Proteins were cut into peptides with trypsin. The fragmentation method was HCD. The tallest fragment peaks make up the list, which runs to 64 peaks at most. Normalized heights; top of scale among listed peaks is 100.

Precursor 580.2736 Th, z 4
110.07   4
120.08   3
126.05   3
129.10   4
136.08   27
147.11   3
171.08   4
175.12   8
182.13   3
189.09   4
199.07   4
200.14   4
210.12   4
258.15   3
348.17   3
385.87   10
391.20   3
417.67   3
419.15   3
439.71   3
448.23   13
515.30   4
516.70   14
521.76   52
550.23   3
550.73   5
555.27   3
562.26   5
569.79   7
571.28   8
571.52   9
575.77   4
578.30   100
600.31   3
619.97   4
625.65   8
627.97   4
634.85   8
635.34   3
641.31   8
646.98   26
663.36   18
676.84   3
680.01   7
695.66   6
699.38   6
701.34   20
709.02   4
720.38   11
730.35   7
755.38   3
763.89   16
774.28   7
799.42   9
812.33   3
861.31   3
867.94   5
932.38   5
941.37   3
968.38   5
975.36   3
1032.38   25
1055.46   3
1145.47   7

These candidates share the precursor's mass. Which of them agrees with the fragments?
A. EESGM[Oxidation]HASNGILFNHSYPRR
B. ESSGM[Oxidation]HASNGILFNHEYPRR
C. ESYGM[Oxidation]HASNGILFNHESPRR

Selected: C, ESYGM[Oxidation]HASNGILFNHESPRR. Count the b and y ions that match: 2 for A, 4 for B and 19 for C.

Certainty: very strong, 99%
Fragment annotation:
110.07  Imm-H
120.08  Imm-F
136.08  Imm-Y
175.12  y1
189.09  a2
199.07  b2-H2O
258.15  y4²⁺
348.17  y8³⁺
385.87  y9³⁺
391.20  y6²⁺
419.15  b4-H2O
439.71  y7-NH3²⁺
448.23  y7²⁺
515.30  y4
516.70  b10-H2O²⁺
521.76  y8²⁺
569.79  y9-NH3²⁺
575.77  precursor-H2O⁴⁺
578.30  y9²⁺
627.97  y16³⁺
634.85  y10²⁺
646.98  y17³⁺
663.36  y11²⁺
701.34  y18³⁺
720.38  y12²⁺
730.35  y19³⁺
755.38  y13-NH3²⁺
763.89  y13²⁺
774.28  b7-H2O
799.42  y14²⁺
861.31  b8-H2O
867.94  y15²⁺
975.36  b9-H2O
1032.38  b10-H2O
1145.47  b11-H2O